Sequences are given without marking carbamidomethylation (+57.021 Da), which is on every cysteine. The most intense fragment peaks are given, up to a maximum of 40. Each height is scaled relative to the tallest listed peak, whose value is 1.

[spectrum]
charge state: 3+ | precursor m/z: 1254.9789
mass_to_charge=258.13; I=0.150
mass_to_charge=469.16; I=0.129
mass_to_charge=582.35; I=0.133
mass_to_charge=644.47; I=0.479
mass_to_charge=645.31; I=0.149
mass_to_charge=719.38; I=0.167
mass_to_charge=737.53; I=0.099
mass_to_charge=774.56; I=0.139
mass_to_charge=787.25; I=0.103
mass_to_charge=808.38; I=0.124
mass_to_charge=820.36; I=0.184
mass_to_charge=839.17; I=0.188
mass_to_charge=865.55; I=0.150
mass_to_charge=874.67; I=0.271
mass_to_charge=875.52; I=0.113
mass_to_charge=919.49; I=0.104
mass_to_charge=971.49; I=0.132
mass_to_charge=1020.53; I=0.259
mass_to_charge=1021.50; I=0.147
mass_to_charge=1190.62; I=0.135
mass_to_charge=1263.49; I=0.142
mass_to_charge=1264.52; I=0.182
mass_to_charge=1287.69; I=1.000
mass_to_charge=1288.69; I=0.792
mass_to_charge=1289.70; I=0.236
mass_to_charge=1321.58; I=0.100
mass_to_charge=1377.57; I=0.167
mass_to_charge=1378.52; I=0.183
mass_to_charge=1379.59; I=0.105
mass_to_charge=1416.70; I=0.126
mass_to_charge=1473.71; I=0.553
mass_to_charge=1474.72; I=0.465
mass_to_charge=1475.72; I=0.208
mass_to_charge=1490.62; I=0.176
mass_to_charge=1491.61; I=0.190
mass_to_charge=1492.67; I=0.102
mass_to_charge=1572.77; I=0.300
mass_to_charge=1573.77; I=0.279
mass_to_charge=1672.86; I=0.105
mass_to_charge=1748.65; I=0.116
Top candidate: ILTVEDHYYEGGIGEAVSSAVVGEPGITVTHLAVNR[+10.0083]
Posterior probability: 99%
Lower-ranked matches: none in contention
Mods: a heavy SILAC label on R36 | Chemical formula: C160[13C]6H262N40[15N]4O55 | Calculated monoisotopic mass: 3761.9140 Da | Share of listed intensity explained: 77% | Protein's organism: Homo sapiens | Neutral mass: 3761.915 Da
Fragment matches: y4 (469.16) | y5 (582.35) | y6 (719.38) | y7 (820.36) | y8 (919.49) | y9 (1020.53) | y11 (1190.62) | y12 (1287.69) | y12 2+ (644.47) | y13 (1416.70) | y14 (1473.71) | y14 2+ (737.53) | y15 (1572.77) | b7 (808.38) | b8 (971.49) | b10 (1263.49) | b12 (1377.57) | b13 (1490.62) | b14 2+ (774.56) | b15 2+ (839.17) | b16 2+ (874.67) | y9 M+1 (1021.50) | y12 M+1 (1288.69) | y14 M+1 (1474.72) | b13 M+1 (1491.61) | y15 M+1 (1573.77)

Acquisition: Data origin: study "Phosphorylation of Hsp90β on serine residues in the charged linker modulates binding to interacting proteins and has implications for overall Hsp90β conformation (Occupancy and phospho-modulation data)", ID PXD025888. The sample material stems from Homo sapiens. Measured on Orbitrap Fusion. Expect fragment mass errors of up to 0.5 m/z.